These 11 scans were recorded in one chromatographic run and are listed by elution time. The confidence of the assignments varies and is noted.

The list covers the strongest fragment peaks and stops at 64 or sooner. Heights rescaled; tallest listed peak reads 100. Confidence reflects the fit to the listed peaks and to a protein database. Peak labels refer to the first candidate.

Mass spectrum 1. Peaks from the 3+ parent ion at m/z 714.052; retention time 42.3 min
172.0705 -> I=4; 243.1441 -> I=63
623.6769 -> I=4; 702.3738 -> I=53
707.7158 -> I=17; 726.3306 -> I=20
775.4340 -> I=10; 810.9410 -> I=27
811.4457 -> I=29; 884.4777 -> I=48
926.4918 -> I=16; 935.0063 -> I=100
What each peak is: y13^2 at 775.4340 | y14^2 +A at 810.9410 | y15^2 +F at 884.4777 | y16^2 +T at 935.0063 | b3 +GGG at 172.0705 | y16-NH3^2 at 926.4918 | prec-H2O^3 at 707.7158 | internal NK at 243.1441 | y14^2+i at 811.4457
Match: GGGVTFAARPQDHSQKLNKK at M+1 [90%]
Modified residues: none; Matched intensity: 80%; Protein's organism: Pseudomonas putida; Order not shown by the fragments: A8-K20

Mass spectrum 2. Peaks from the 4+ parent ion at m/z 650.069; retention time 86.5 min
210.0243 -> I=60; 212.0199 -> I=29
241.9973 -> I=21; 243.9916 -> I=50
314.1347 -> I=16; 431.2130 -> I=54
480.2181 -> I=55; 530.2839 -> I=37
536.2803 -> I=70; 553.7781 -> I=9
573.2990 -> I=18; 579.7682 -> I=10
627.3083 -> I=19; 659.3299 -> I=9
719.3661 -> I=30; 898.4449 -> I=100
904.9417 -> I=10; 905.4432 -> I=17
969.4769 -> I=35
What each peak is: y4 at 536.2803 | y7 +PQH at 898.4449 | y8 +A at 969.4769 | y9^2 +H at 553.7781 | y10^2 +F at 627.3083 | y12^2 +AI at 719.3661 | y16^2 at 904.9417 | b4 at 431.2130 | b5 +V at 530.2839 | b6 +E at 659.3299 | b9^2 +QGD at 480.2181 | b11^2 +AQ at 579.7682 | b3-H2O at 314.1347 | y16^2+i at 905.4432
Match: HGHVVEQGDAQAIFHAPQHPYTR at M+2 [98%]
Modified residues: none; Matched intensity: 73%; Protein's organism: Pseudomonas putida; Order not shown by the fragments: H1-V4, G8-D9, A10-Q11, A12-I13, P17-H19, P20-R23

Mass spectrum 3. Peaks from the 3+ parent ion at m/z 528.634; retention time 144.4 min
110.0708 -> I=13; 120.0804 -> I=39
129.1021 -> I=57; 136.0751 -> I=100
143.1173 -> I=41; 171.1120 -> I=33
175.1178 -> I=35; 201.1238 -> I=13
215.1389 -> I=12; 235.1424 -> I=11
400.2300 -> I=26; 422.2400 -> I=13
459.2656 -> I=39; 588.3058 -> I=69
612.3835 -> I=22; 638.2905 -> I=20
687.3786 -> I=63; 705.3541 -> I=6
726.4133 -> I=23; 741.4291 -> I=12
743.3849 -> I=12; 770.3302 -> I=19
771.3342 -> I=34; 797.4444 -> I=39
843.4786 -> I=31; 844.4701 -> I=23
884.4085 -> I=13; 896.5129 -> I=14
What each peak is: y1 +R at 175.1178 | y4 +AVN at 459.2656 | y5 +E at 588.3058 | y6 +V at 687.3786 | b8 at 726.4133 | b9 +A at 797.4444 | b10 +V at 896.5129
Match: KDALVGAAAVVEAVNR at M+1 [90%]
Modified residues: none; Matched intensity: 34%; Protein's organism: Pseudomonas putida; Order not shown by the fragments: K1-A8, A13-N15

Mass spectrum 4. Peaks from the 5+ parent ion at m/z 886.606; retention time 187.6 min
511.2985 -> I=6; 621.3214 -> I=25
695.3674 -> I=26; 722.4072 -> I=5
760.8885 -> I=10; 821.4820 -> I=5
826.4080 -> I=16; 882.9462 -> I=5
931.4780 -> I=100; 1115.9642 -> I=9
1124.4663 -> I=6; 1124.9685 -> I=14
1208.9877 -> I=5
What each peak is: y13^2 at 695.3674 | y14^2 +M at 760.8885 | y15^2 +M at 826.4080 | y16^2 +L at 882.9462 | y17^2 +P at 931.4780 | y17^3 at 621.3214 | b19^2 at 1124.4663 | b19-NH3^2 at 1115.9642 | b20-NH3^2 at 1208.9877 | b19^2+i at 1124.9685
Match: QHHAFAEMEYTEDKAVMNDWMPLMMPGRPADQHIAATR at M+3 [30%]; alternatively QHHAFAEMEYTEDKAVMN(+0.98)DWMPLMMPGRPADQHIAATR at M+2 [20%]; alternatively Q(+0.98)HHAFAEMEYTEDKAVMNDWMPLMMPGRPADQHIAATR at M+2 [10%]; alternatively another sequence or form [40%]
The extra dalton could be deamidation or an isotope peak.

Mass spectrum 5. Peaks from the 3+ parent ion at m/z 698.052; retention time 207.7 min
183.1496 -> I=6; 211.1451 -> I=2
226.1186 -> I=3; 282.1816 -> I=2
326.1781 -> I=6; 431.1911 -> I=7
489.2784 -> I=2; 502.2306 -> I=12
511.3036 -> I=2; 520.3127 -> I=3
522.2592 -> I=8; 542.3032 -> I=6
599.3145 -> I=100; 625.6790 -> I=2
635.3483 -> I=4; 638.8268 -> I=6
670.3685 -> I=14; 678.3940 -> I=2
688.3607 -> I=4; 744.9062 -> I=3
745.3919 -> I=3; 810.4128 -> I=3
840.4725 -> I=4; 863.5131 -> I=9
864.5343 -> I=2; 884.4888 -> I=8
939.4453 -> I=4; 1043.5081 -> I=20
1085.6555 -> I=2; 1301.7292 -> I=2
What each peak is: y3 +HIG at 326.1781 | y7 at 810.4128 | y8 +E at 939.4453 | b8 at 840.4725 | b10^2 +KA at 520.3127 | b3-NH3 at 282.1816 | b10-H2O^2 at 511.3036
Match: KGLLEALDKAIELDQQHIG at M+1 [90%]
Modified residues: none; Matched intensity: 10%; Protein's organism: Pseudomonas putida; Order not shown by the fragments: K1-D8, K9-A10, L13-Q16, H17-G19

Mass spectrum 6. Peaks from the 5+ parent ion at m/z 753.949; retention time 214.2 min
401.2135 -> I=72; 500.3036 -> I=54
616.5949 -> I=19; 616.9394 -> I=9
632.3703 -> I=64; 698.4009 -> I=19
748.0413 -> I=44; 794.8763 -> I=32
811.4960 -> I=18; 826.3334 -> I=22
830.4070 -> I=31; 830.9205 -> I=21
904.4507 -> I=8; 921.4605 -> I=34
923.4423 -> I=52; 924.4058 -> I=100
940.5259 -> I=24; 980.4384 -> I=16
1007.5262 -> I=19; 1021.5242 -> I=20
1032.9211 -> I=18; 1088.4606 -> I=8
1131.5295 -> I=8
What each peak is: y3 +PER at 401.2135 | y8 at 1088.4606 | y13^2 at 826.3334 | y15^2 +PV at 924.4058 | y15^3 at 616.5949 | y17^2 +GC(+57.02) at 1032.9211 | b4 at 500.3036 | b6 +PT at 698.4009 | b7 +L at 811.4960 | b8 +E at 940.5259
Match: RVLMPTLEATC(+57.02)SLDLGC(+57.02)PVEEFSAFC(+57.02)DQHPER at M+1 [90%]
Modified residues: carbamidomethylation on C11, carbamidomethylation on C17 and carbamidomethylation on C26; Matched intensity: 50%; Protein's organism: Pseudomonas putida; Order not shown by the fragments: R1-M4, P5-T6, A9-L15, G16-C17, P18-V19, E20-A24, F25-H29, P30-R32

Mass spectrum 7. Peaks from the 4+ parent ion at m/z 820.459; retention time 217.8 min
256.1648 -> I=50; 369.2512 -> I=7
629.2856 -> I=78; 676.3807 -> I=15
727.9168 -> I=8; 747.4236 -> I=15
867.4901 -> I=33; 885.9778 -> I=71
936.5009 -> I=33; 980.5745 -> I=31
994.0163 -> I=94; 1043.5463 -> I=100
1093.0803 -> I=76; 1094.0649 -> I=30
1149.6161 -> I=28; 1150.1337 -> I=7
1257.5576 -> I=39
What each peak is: y16^2 at 885.9778 | y17^2 +T at 936.5009 | y18^2 +D at 994.0163 | y19^2 +V at 1043.5463 | y20^2 +V at 1093.0803 | y21^2 +L at 1149.6161 | b3 +LAA at 256.1648 | b4 +L at 369.2512 | b9 at 867.4901 | b10 +L at 980.5745
Match: LAALVGVQDLLVVDTPDALLIAHKDHAQDVK at M+1 [75%]; alternatively LAALVGVENLLVVDTPDALLIAHKDHAQDVK at M+1 [10%]
More than one peptide fits the precursor and some of the fragments.

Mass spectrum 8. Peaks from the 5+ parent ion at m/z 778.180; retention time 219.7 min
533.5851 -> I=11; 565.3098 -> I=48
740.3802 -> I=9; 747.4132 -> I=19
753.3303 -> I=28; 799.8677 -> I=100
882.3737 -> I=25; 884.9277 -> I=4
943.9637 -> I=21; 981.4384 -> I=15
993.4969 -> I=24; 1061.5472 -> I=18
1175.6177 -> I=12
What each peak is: y13^2 at 799.8677 | y13^3 at 533.5851 | y15^2 +AV at 884.9277 | b17^2 at 943.9637 | b18^2 +V at 993.4969
Match: LPVWVANYVLMHYGDGAVMAVPAHDERDFEFAHK at M+2 [60%]; alternatively another sequence or form [40%]

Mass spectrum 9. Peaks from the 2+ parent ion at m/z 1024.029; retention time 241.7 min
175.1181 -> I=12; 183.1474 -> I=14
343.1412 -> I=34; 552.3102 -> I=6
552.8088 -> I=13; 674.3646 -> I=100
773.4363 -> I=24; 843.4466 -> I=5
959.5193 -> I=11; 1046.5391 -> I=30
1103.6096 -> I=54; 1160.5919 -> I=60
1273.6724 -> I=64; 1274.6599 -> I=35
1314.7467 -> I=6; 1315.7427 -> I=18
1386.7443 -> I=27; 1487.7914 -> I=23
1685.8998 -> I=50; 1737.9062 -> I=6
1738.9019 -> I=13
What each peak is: y1 +R at 175.1181 | y6 at 674.3646 | y7 +V at 773.4363 | y8 +W at 959.5193 | y9 +S at 1046.5391 | y10 +N at 1160.5919 | y11 +L at 1273.6724 | y12 +L at 1386.7443 | y13 +T at 1487.7914 | y15 +PT at 1685.8998 | y15^2 at 843.4466 | b3-H2O at 343.1412
Match: ISC(+57.02)PTTLLNSWVGPMLTR at M+1 [85%]; alternatively LSC(+57.02)PTTLLNSWVGPMLTR at M+1 [15%]
The I/L forms fit the peaks equally well.
Modified residues: carbamidomethylation on C3; Matched intensity: 73%; Protein's organism: Pseudomonas putida; Order not shown by the fragments: I1-C3, P4-T5, G13-T17

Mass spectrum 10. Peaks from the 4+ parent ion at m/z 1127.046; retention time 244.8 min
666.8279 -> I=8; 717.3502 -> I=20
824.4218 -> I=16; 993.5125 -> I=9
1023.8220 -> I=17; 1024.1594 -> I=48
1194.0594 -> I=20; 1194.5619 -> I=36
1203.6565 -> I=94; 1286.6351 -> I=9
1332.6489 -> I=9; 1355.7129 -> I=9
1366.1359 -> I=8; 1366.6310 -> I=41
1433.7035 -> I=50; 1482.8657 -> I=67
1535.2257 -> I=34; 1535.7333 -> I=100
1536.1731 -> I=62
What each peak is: y7 at 824.4218 | y21^2 at 1194.0594 | y24^2 +C(+57.02)AL at 1366.1359 | y27^2 +PLQ at 1535.2257 | y27^3 at 1023.8220 | b11 at 1332.6489 | b11^2 at 666.8279 | b12 +T at 1433.7035 | b12^2 at 717.3502 | y27^3+i at 1024.1594 | y21^2+i at 1194.5619 | y24^2+i at 1366.6310 | y27^2+i at 1535.7333
Match: KVHQYVNFC(+57.02)GVTPLQC(+57.02)ALADFMAGHPEHIDELPAFYQAK at M+3 [60%]; alternatively another sequence or form [40%]

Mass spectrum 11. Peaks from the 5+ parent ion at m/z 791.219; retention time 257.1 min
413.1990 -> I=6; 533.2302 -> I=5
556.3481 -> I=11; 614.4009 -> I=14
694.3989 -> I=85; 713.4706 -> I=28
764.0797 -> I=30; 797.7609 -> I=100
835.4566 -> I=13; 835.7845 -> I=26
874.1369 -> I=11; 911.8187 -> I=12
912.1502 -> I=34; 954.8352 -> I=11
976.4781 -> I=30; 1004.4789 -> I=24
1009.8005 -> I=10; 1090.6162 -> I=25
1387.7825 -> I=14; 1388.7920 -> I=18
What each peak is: y5 at 614.4009 | y6 +V at 713.4706 | y9 +DYV at 1090.6162 | y12 +PSI at 1387.7825 | y12^2 at 694.3989 | y21^3 at 764.0797 | y22^3 +T at 797.7609 | y23^3 +I at 835.4566 | y25^3 +ND at 911.8187 | y23^3+i at 835.7845 | y25^3+i at 912.1502 | y12+i at 1388.7920
Match: LAIGYTLDELQNDITGGRTPASFEPSIDYVVTKLPR at M+2 [55%]; alternatively another sequence or form [45%]

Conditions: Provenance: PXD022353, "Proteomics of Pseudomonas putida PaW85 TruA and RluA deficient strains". organism=Pseudomonas putida KT2440. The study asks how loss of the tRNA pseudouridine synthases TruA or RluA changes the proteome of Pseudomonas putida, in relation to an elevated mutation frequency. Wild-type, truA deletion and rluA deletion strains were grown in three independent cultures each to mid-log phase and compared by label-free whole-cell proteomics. Conditions of this sample: strain: PaW85 (KT2440 isogenic); material: whole cells; genotype: rluA deletion; medium: M9 glucose + casamino acids; time: mid-log phase. Enzyme used for proteolysis: trypsin. Tandem mass spectra were obtained on LTQ Orbitrap XL.